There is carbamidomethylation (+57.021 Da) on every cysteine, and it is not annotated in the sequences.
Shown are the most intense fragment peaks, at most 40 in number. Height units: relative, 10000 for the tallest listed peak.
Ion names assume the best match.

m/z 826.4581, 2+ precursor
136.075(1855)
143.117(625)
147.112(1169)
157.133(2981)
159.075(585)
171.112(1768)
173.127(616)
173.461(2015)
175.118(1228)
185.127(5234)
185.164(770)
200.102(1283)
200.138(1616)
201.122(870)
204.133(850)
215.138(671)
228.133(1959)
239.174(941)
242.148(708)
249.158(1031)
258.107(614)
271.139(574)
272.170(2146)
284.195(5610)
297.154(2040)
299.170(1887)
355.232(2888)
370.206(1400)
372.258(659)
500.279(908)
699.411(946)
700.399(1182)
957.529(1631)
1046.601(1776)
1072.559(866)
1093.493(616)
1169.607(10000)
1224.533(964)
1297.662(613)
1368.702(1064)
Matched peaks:
272.17	y(2)
500.28	y(4)
700.40	y(6)
957.53	y(9)
1072.56	y(10)
1169.61	y(11)
1297.66	y(12)
1368.70	y(13)
185.13	b(2)
284.20	b(3)
355.23	b(4)
157.13	a(2)
143.12	int VA-CO
159.08	int GT
171.11	int VA
173.13	int TV-CO
200.10	int AQ
201.12	int TV
297.15	int AQP
299.17	int VAQ
Top hit: AIVAQPDGTVTVIDRP [high, 99%]
Theoretical neutral mass: 1650.8941 Da
Error: +4.6 ppm
Intensity explained: 67%
Order not fixed by the main ion series: A1-I2, G8-V10, T11-V12, I13-D14, R15-P16

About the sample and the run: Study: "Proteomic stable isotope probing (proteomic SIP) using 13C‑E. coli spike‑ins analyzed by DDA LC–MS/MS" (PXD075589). Recorded for this sample: organism: mouse gut microbiome with Escherichia coli spike-in; material: feces peptides spiked with E. coli peptides; treatment: 13C-labeled E. coli peptide spike-in; dose: 50 atom% 13C. Enzymatic digestion was performed using trypsin. The mass spectrometer used was Orbitrap Fusion, with HCD as the fragmentation method.